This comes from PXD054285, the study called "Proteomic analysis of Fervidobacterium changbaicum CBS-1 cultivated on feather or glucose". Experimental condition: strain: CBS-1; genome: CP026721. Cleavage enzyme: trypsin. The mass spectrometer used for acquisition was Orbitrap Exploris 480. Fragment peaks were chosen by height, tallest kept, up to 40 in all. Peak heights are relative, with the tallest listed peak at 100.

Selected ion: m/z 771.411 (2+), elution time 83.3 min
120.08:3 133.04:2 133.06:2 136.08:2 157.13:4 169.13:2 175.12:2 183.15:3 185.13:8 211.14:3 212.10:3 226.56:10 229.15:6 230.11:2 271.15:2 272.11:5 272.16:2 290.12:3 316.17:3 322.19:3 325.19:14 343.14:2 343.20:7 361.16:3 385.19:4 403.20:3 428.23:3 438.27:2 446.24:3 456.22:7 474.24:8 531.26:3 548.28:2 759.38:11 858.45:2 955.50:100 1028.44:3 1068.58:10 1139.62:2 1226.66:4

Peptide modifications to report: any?
No, none.

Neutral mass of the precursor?
The m/z less the proton mass (1.00728), all multiplied by 2, is 1540.807 Da.

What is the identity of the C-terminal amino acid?
Arginine, symbol R.

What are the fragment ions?
955.50	y8
759.38	y6
1068.58	y9
474.24	b5
185.13	b2
272.11	internal MSA-H2O
157.13	a2
1226.66	y11
385.19	b4-H2O
403.20	b4
211.14	internal IP
212.10	internal PN
316.17	b3
531.26	y4-NH3
120.08	imm F
322.19	y2
446.24	a5
290.12	internal MSA
183.15	internal IP-CO
1139.62	y10
175.12	y1
272.16	internal SAI
858.45	y7

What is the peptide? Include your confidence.
ALMSAIPVPNPEFR
Reliability: 0.99

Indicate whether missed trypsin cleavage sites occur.
None were missed.

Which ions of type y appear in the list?
y1, y2, y6, y7, y8, y9, y10 and y11.